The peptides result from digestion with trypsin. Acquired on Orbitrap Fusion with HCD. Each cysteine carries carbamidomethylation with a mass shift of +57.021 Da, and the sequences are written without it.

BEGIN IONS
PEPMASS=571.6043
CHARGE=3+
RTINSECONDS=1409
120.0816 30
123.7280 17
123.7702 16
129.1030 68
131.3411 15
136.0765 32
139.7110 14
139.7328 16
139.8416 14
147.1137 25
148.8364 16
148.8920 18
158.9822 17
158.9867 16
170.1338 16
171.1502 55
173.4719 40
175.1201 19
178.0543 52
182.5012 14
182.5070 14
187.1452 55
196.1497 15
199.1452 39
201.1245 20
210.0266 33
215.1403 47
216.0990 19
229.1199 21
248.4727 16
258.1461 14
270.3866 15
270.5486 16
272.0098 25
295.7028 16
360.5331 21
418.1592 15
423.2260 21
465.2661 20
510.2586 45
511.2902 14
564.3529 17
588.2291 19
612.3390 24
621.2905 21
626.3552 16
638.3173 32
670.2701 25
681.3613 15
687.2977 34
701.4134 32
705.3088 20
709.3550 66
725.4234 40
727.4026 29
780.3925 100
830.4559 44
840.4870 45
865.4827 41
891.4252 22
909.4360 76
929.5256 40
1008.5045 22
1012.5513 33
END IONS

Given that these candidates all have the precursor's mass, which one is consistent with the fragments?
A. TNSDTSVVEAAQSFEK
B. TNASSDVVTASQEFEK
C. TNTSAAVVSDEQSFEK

Which one? A, TNSDTSVVEAAQSFEK. Matched b and y ions per candidate: 11 for A, 3 for B and 5 for C.

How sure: secure, 99%
Interpreted peaks:
780.3925: y7
909.4360: y8
129.1030: y1-H2O
709.3550: y6
510.2586: y4
687.2977: b7-H2O
638.3173: y5
120.0816: F immonium
147.1137: y1
1008.5045: y9
891.4252: y8-H2O
423.2260: y3
621.2905: y5-NH3
705.3088: b7
216.0990: b2
588.2291: b6-H2O
418.1592: b4
258.1461: y2-H2O